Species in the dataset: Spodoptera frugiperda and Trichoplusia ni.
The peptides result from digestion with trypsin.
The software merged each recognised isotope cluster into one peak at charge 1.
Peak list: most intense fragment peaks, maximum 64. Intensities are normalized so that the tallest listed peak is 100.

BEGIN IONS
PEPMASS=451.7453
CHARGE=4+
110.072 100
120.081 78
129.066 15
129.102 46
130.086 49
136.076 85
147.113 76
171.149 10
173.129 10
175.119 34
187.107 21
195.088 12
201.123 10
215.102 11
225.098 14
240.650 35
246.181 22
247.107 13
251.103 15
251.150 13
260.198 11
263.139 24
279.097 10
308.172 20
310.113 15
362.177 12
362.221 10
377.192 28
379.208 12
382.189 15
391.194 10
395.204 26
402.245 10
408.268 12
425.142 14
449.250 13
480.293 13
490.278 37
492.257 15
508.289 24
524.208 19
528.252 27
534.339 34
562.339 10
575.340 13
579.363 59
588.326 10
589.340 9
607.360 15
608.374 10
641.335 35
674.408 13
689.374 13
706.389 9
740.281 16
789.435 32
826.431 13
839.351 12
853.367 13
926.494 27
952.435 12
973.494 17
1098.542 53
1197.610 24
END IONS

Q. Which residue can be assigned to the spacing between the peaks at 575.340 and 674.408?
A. The match is valine (V): gap 99.068, residue mass 99.068.

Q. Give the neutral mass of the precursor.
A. Result 1802.952 Da; calc: (m/z − 1.00728) × 4.

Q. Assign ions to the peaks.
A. y1 147.113, y2 246.181, y5 575.340, y6 674.408, y7 789.435, y8 926.494, y9^2 492.257, y10 1098.542, y11 1197.610, b3 308.172, b4 395.204, b5 508.289, b6 607.360, y1-18 129.102, y1-17 130.086, b4-18 377.192, b5-18 490.278, b6-18 589.340, a5 480.293, a6 579.363, int(DGH) 310.113, int(DGHD) 425.142, immonium H 110.072

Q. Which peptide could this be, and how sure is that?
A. {"GLHSLVVDGHDVSELVK": 0.99}

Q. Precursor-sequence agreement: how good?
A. Calculated m/z: 451.7454; error: -0.3 ppm.

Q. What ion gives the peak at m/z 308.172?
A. The signal at m/z 308.172 is annotated b3: the first 3 residues (GLH), charge 1+.

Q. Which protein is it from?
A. transketolase (LOC118277790, A0A9R0EQN3, Spodoptera frugiperda), residues 207 to 223 (shared; other genes: 3).